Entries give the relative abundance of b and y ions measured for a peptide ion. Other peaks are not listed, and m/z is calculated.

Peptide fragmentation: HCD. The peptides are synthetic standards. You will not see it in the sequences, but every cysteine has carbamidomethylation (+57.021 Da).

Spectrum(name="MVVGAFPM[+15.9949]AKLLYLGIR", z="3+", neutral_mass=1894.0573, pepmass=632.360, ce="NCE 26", mz=[832.981,783.447,231.116,645.884,882.516,719.418,734.456,458.243,920.437,621.372,387.206,175.119], int=[999,587,263,141,71,43,42,40,38,37,36,33], assignment=["y15²⁺","y14²⁺","b2","y11²⁺","y16²⁺","y12²⁺","y6","b5","b9","y5","b4","y1"])

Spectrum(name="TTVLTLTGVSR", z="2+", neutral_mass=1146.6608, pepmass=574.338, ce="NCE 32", mz=[733.420,846.504,945.573,519.289,632.373,203.103,418.241,302.171,175.119,415.255,262.151,316.690,361.219,516.303,1046.620], int=[999,880,398,366,356,222,173,134,44,43,37,29,20,14,9], assignment=["y7","y8","y9","y5","y6","b2","y4","b3","y1","b4","y2","y6²⁺","y3","b5","y10"])

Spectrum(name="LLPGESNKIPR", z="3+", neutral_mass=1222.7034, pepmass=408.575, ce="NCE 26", mz=[499.275,450.749,227.175,272.172,900.490,385.256,714.426,555.817,422.238,513.351,627.394,843.468,175.119,357.716,193.132,314.200,257.179], int=[999,73,71,68,32,27,25,21,14,13,13,11,8,7,3,2,2], assignment=["y9²⁺","y8²⁺","b2","y2","y8","y3","y6","y10²⁺","y7²⁺","y4","y5","y7","y1","y6²⁺","y3²⁺","y5²⁺","y4²⁺"])

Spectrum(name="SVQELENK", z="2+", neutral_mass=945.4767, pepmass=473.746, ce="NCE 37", mz=[147.113,261.156,503.282,187.108,632.325,390.198,760.384], int=[999,942,598,513,401,341,307], assignment=["y1","y2","y4","b2","y5","y3","y6"])

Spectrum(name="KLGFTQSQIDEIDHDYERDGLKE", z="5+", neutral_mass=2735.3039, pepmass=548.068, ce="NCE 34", mz=[148.060,867.384,578.592,631.294,446.276,616.287,547.324,745.350,688.807,923.926,276.155,675.382,809.871,242.186,299.208,540.250,505.251,562.765,381.711,762.414,497.235,338.195,1009.495,359.198,459.541,1124.522,890.473,717.389,421.198,846.432,538.270], int=[999,502,392,347,292,272,240,217,216,206,169,168,156,108,96,80,79,75,61,59,59,52,51,49,46,45,45,43,39,36,33], assignment=["y1","y14²⁺","y14³⁺","y10²⁺","b4","y15³⁺","b5","y12²⁺","y11²⁺","y15²⁺","y2","b6","y13²⁺","b2","b3","y13³⁺","y8²⁺","y9²⁺","b7²⁺","b7","y12³⁺","b6²⁺","y8","y6²⁺","y11³⁺","y9","b8","y6","y10³⁺","y7","b14³⁺"])

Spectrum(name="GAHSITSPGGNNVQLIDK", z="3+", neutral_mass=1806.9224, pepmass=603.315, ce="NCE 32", mz=[147.113,262.140,577.812,654.321,616.366,375.224,715.435,567.289,865.416,808.395,829.478,488.308,1057.564,353.157,466.241,266.125,979.459,547.255,129.066], int=[999,995,668,658,644,481,459,395,370,366,353,331,324,287,281,259,197,184,129], assignment=["y1","y2","y11²⁺","b7","y5","y3","y6","b6","b10","b9","y7","y4","y10","b4","b5","b3","b11","b12²⁺","b2"])

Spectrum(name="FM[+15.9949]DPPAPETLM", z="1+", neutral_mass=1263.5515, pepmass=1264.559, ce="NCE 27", mz=[855.428,675.281,590.285,1115.508,970.455,758.375,1002.424,410.138,901.376], int=[999,538,446,160,154,119,93,81,62], assignment=["y8","b6","y5","b10","y9","y7","b9","b3","b8"])

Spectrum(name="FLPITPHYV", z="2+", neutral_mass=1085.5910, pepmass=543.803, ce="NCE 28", mz=[413.727,826.446,515.261,616.309,261.160,418.208,729.393,281.150,118.086,470.269], int=[999,471,202,176,116,102,73,50,22,14], assignment=["y7²⁺","y7","y4","y5","b2","y3","y6","y2","y1","y8²⁺"])

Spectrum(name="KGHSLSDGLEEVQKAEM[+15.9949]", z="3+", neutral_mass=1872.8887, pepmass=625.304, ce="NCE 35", mz=[166.053,782.379,622.286,494.228,895.463,721.355,1024.506,850.398,610.331,512.757,391.693,577.278,979.440,448.235,1153.548,323.183], int=[999,493,283,277,244,212,201,182,150,128,124,123,118,117,113,69], assignment=["y1","b8","y5","y4","b9","y6","b10","y7","b6","b10²⁺","b8²⁺","b11²⁺","y8","b9²⁺","b11","b3"])